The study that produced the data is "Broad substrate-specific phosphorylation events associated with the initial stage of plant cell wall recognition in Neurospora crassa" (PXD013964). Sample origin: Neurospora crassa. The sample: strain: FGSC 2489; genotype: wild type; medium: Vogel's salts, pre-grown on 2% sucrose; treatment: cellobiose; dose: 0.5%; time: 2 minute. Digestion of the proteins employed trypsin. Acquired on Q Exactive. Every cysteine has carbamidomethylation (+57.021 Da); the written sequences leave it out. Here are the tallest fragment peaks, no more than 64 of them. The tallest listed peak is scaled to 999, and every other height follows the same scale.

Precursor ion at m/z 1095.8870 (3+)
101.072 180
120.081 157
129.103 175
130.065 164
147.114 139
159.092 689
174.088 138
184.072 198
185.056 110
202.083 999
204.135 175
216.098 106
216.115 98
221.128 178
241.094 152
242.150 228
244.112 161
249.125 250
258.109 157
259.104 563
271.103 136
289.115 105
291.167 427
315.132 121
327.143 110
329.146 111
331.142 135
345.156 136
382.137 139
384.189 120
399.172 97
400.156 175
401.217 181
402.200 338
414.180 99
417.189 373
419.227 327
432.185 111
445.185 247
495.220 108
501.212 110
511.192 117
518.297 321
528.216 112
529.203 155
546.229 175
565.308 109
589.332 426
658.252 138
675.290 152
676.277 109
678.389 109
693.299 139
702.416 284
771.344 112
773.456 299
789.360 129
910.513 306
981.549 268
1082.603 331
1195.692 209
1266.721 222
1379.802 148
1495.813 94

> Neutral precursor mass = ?
That works out to 3284.639 Da: (m/z − 1.00728) × 3.

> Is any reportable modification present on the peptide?
No, there is none to report.

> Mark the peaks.
101.072 Imm-Q; 120.081 Imm-F; 129.103 y1-H2O+; 147.114 y1+; 159.092 Imm-W; 174.088 a2+; 184.072 b2-H2O+; 185.056 b2-NH3+; 202.083 b2+; 204.135 y2+; 216.098 internal-QS; 221.128 internal-TF-CO; 241.094 b3-H2O+; 242.150 internal-LQ; 249.125 internal-TF; 258.109 internal-QE; 259.104 b3+; 271.103 internal-SNS-H2O; 289.115 internal-SNS; 291.167 y3+; 315.132 internal-AQD; 329.146 internal-QEA; 331.142 internal-SGW; 345.156 internal-GWT; 401.217 y4-H2O+; 402.200 y4-NH3+; 417.189 a4+; 419.227 y4+; 445.185 b4+; 518.297 y5+; 528.216 b5-H2O+; 529.203 b5-NH3+; 546.229 b5+; 589.332 y6+; 675.290 b6-H2O+; 676.277 b6-NH3+; 693.299 b6+; 702.416 y7+; 773.456 y8+; 789.360 b7-NH3+; 910.513 y9+; 981.549 y10+; 1082.603 y11+; 1195.692 y12+; 1266.721 y13+; 1379.802 y14+

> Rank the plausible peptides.
NSGWTFLQSNSLQEAQDLALTAHALAVQSGK
How sure: almost certain, 99%

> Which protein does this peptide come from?
Sulfite reductase [NADPH] subunit beta (cys-4, Q7S8U6), residues 133 to 163.

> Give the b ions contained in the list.
b2, b3, b4, b5 and b6.

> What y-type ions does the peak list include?
y1, y2, y3, y4, y5, y6, y7, y8, y9, y10, y11, y12, y13 and y14.

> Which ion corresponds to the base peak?
m/z 202.083 is due to b2+, that is, the first 2 residues (NS), charge 1+.